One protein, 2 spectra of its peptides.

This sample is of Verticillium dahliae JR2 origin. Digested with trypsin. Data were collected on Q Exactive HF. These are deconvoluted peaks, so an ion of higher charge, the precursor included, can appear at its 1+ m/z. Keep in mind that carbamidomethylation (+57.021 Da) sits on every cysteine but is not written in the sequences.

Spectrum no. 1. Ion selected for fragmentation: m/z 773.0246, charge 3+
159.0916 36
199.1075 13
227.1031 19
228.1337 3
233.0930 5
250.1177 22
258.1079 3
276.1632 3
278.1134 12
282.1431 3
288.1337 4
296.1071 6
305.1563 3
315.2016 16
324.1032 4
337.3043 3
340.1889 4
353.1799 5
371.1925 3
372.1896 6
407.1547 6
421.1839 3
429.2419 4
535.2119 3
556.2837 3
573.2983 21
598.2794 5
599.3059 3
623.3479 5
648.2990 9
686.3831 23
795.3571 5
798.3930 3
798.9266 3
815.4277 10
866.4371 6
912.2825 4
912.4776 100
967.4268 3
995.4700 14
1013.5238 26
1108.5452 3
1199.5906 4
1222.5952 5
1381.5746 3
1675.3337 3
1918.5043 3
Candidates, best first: {"NYEQLFCYWTPEIGSNPAK": 0.99}
Assigned peaks: 159.0916 [Imm-W]; 199.1075 [int. TP]; 227.1031 [int. PE]; 250.1177 [a2]; 258.1079 [int. EQ]; 278.1134 [b2]; 288.1337 [int. WT]; 296.1071 [int. CY-CO]; 315.2016 [y3]; 324.1032 [int. CY]; 340.1889 [int. PEI]; 353.1799 [int. EQL-H2O]; 371.1925 [int. EQL]; 372.1896 [int. IGSN]; 407.1547 [b3]; 429.2419 [y4]; 535.2119 [b4]; 573.2983 [y6]; 598.2794 [int. PEIGSN]; 648.2990 [b5]; 686.3831 [y7]; 795.3571 [b6]; 798.3930 [y8-NH3]; 815.4277 [y8]; 912.4776 [y9]; 1013.5238 [y10]; 1199.5906 [y11]

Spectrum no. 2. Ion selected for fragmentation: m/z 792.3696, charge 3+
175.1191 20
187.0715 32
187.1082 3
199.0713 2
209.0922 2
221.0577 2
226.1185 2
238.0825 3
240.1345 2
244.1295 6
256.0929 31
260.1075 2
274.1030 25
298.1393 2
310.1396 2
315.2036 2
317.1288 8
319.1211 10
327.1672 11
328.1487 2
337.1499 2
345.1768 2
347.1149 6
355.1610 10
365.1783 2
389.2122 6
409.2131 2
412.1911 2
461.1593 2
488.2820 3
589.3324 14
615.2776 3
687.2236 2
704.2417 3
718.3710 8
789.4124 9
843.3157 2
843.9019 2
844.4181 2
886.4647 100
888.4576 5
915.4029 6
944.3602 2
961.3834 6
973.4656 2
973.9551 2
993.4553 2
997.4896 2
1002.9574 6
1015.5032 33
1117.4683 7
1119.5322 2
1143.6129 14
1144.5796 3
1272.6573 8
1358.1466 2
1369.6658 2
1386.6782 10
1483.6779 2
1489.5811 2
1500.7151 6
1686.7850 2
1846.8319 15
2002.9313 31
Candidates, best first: {"GESVGVCWNNEKEPAETVVDR": 0.99}
Assigned peaks: 175.1191 [y1]; 187.0715 [b2]; 187.1082 [int. SV]; 226.1185 [int. SVG-H2O]; 244.1295 [int. SVG]; 256.0929 [b3-H2O]; 260.1075 [int. VC]; 274.1030 [b3]; 298.1393 [int. EPA]; 317.1288 [int. GVC]; 319.1211 [int. CW-CO]; 347.1149 [int. CW]; 355.1610 [b4-H2O]; 389.2122 [y3]; 461.1593 [int. CWN]; 488.2820 [y4]; 589.3324 [y5]; 718.3710 [y6]; 789.4124 [y7]; 843.9019 [y14 2+]; 886.4647 [y8]; 915.4029 [y15-NH3 2+]; 973.4656 [y16 2+]; 993.4553 [y17-NH3 2+]; 997.4896 [y9-H2O]; 1015.5032 [y9]; 1143.6129 [y10]; 1272.6573 [y11]; 1369.6658 [y12-NH3]; 1386.6782 [y12]; 1483.6779 [y13-NH3]; 1500.7151 [y13]; 1686.7850 [y14]; 1846.8319 [y15]; 2002.9313 [y17]

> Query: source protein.
Eukaryotic translation initiation factor 3 subunit B (PRT1, A0A2J8DTU9).

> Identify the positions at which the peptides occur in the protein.
GESVGVCWNNEKEPAETVVDR (176-196), NYEQLFCYWTPEIGSNPAK (374-392).

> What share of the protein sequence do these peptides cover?
5%, that is 40 of 745 residues.